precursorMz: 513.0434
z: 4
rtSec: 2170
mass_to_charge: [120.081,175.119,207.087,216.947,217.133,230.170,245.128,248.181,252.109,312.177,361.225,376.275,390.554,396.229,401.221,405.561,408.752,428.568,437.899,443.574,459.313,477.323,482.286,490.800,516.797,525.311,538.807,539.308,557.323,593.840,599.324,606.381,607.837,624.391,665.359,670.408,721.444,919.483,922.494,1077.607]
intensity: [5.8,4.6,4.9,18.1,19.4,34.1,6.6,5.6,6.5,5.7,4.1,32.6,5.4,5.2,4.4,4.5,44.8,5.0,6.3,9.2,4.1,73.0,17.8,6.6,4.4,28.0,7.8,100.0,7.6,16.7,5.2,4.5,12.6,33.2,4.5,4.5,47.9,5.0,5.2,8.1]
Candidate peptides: {"(+229.16)-NK(+229.16)DFNHNPFTK(+229.16)": "confident"}
Mods: a TMT 6/10/11-plex tag on the N-terminus, a TMT 6/10/11-plex tag on K2 and a TMT 6/10/11-plex tag on K11; Formula: C85[13C]12H148N21[15N]3O24; Theoretical neutral mass: 2048.1412 Da; Precursor mass error: +1.6 ppm; Bonds covered: 8 of 10; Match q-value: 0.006; Source protein: Hemocyanin type 1 (A0A7R6RYX0); Neutral mass: 2048.144 Da; Specificity: one end was not made by the enzyme; Stretches of unproven order: N1-D3
What each peak is:
376.275  y1
477.323  y2
624.391  y3
721.444  y4
361.225  y4 2+
408.752  b3 2+
482.286  b4 2+
1077.607  b5
539.308  b5 2+
607.837  b6 2+
405.561  b6 3+
443.574  b7 3+
459.313  y2-H2O
606.381  y3-H2O
599.324  b6-NH3 2+
217.133  int PF-CO
245.128  int PF
252.109  int NH
120.081  imm F
230.170  tag ion

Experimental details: Material from Haliotis discus hannai was analysed. The sample: run type: fraction series; material: cerebral ganglion; time of day: 00:00 (group D) and 12:00 (group L) mixed in TMT set. Cleaved with trypsin. The instrument was LTQ FT, and the fragmentation method was HCD.